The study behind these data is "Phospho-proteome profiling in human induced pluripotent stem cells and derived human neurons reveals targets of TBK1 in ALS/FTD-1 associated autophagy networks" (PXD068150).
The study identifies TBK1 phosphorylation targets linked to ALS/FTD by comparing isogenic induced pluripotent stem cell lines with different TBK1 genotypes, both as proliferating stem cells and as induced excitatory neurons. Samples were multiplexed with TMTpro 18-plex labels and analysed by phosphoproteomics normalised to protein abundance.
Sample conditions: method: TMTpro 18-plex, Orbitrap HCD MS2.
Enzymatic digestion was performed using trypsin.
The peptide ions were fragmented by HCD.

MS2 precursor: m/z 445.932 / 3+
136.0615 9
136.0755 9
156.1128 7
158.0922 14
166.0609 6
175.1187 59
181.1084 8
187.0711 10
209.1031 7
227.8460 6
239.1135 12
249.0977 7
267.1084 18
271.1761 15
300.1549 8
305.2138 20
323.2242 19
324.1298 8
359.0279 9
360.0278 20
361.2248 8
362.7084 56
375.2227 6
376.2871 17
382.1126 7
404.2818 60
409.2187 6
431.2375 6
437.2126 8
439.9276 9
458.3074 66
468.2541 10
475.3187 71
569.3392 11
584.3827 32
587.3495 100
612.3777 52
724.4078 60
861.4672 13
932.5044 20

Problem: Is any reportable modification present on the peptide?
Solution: Yes - a TMTpro tag on the N-terminus.

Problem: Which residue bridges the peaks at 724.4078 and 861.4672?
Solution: The step is 137.0594; histidine (H) has residue mass 137.0589 and matches it.

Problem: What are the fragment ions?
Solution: 587.3495 y5 | 475.3187 b2 | 458.3074 y4 | 724.4078 y6 | 404.2818 b1 | 175.1187 y1 | 362.7084 y6 2+ | 612.3777 b3 | 584.3827 a3 | 305.2138 tag ion | 932.5044 y8 | 267.1084 int. HE | 376.2871 a1 | 271.1761 y2-NH3 | 158.0922 y1-NH3 | 861.4672 y7 | 239.1135 int. HE-CO | 569.3392 y5-H2O | 187.0711 int. EG | 468.2541 b6 2+ | 439.9276 precursor-H2O 3+ | 324.1298 int. HEG | 181.1084 int. AH-CO | 437.2126 int. HEGL | 300.1549 int. EGL | 209.1031 int. AH | 249.0977 int. HE-H2O | 375.2227 b4 2+ | 431.2375 y7 2+

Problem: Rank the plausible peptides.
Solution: [TMTpro]-VAHHEGLIR
Confidence: 99%

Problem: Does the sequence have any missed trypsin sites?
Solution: No missed sites.